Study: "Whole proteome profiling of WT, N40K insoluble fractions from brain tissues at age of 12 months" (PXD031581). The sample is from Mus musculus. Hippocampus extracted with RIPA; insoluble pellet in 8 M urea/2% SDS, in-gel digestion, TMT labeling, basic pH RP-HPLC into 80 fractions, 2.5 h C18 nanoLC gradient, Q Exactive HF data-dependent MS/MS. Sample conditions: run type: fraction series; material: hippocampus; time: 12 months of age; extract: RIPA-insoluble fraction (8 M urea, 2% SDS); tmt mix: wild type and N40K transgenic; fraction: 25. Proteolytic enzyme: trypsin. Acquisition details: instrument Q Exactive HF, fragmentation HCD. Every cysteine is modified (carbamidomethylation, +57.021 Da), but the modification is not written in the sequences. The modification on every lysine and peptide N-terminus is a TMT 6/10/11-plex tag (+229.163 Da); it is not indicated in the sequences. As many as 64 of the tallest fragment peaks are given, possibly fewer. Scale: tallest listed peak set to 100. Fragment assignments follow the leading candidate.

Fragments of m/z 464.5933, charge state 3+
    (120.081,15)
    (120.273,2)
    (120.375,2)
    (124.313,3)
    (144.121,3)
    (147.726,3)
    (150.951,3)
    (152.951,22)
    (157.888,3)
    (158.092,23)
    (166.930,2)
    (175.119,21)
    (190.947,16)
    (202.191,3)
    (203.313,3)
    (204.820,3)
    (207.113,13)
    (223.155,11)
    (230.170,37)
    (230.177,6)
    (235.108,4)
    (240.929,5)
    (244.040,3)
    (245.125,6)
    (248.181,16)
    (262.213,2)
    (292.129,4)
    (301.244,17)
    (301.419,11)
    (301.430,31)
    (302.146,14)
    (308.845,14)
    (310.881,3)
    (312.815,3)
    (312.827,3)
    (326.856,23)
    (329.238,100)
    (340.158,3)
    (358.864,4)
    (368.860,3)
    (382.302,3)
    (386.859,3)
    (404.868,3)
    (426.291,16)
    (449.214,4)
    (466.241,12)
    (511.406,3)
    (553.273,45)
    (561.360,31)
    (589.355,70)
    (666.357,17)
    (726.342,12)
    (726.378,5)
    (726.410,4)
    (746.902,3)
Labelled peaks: y1 (175.119), y4 (466.241), y5 (553.273), y6 (666.357), b1 (329.238), b2 (426.291), b3 (589.355), b4 (726.410), y1-NH3 (158.092), y2-NH3 (245.125), y3-NH3 (302.146), y4-NH3 (449.214), a1 (301.244), a3 (561.360), internal SF-CO (207.113), internal SF (235.108), internal SFG (292.129), imm(F) (120.081), tag ion (230.170)
Likeliest peptide: VPYHISFGSR, confident, 99%
PTMs: only the fixed ones
Chemical formula: C62[13C]4H99N16[15N]O16
Calculated mass: 1390.7560 Da
Share of listed intensity explained: 66%
Backbone bonds with an ion: 7 of 9
Residues the ladder does not order: F7-S9